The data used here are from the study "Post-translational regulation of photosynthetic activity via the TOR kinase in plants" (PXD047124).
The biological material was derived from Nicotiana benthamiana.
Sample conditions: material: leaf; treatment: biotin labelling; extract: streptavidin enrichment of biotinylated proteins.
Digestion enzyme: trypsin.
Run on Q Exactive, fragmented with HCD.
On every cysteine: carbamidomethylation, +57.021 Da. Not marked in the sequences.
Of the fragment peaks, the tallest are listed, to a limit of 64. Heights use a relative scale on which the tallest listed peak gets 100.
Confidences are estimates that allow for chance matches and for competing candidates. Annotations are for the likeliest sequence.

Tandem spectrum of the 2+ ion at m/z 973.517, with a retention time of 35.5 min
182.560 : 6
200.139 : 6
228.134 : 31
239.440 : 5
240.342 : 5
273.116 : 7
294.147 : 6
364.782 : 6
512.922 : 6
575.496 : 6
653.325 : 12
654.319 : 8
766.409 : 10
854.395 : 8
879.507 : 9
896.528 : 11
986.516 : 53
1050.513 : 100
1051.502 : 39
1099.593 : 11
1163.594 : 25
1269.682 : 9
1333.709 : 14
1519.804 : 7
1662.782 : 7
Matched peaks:
294.15,y2
654.32,y6
854.40,y8
1050.51,y10
1163.59,y11
1333.71,y13
228.13,b2
896.53,b9
986.52,y10-CH4SO
1099.59,y11-CH4SO
653.33,b7-NH3
766.41,b8-NH3
879.51,b9-NH3
200.14,a2
Suggested sequence: LNLSGQGLIPVAEVSSSM(ox)K (fairly high, 90%)
Matched intensity: 75%
Bonds covered: 7 of 18
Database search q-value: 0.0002
Precursor neutral mass: 1945.019 Da
Stretches of unproven order: L1-N2, L3-Q6, G7-L8, P10-V11, A12-E13, V14-S17, M18-K19